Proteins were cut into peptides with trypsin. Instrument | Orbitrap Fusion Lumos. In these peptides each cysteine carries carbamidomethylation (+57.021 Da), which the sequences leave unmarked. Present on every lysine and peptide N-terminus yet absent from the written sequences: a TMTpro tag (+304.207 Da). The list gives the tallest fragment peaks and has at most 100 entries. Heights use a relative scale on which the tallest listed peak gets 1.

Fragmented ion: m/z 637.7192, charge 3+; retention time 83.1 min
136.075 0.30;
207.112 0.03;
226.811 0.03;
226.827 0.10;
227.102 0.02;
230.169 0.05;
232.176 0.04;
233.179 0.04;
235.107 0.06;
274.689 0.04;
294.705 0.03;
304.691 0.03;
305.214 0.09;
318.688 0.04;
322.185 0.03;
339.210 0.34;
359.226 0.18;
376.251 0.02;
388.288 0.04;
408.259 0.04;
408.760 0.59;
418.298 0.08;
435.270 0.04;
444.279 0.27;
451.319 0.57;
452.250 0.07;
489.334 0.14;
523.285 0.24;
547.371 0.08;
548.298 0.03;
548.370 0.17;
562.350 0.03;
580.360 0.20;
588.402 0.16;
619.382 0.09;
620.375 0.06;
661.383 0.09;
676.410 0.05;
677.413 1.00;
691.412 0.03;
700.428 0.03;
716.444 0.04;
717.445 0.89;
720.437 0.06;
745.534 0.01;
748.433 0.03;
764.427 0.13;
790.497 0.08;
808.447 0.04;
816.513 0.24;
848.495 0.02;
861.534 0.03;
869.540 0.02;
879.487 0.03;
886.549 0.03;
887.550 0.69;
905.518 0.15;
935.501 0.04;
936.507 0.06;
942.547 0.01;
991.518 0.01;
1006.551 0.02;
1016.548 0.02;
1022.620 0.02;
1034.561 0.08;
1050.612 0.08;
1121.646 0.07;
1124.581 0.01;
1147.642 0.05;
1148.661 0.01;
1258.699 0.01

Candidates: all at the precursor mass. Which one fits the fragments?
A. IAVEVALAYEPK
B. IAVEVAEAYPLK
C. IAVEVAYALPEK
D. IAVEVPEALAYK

Option C. The matched b and y ions number 11 for A, 7 for B, 14 for C and 8 for D.

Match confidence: almost certain, 99%
Ions assigned: y1 = 451.32; y2 = 580.36; y3 = 677.41; y3 2+ = 339.21; y4 = 790.50; y5 = 861.53; b1 = 418.30; b2 = 489.33; b3 = 588.40; b4 = 717.45; b5 = 816.51; b6 = 887.55; b7 = 1050.61; b8 = 1121.65; y2-H2O = 562.35; b6-H2O = 869.54; a7 = 1022.62; int(AY-CO) = 207.11; int(PE) = 227.10; int(AY) = 235.11; Y immonium = 136.08; intact tag = 305.21
Another precursor seems to contribute: ENIFAGMGELPK (3+), giving b2 = 548.30; y2 = 548.37; b3 = 661.38; b4 = 808.45; b5 = 879.49; b6 = 936.51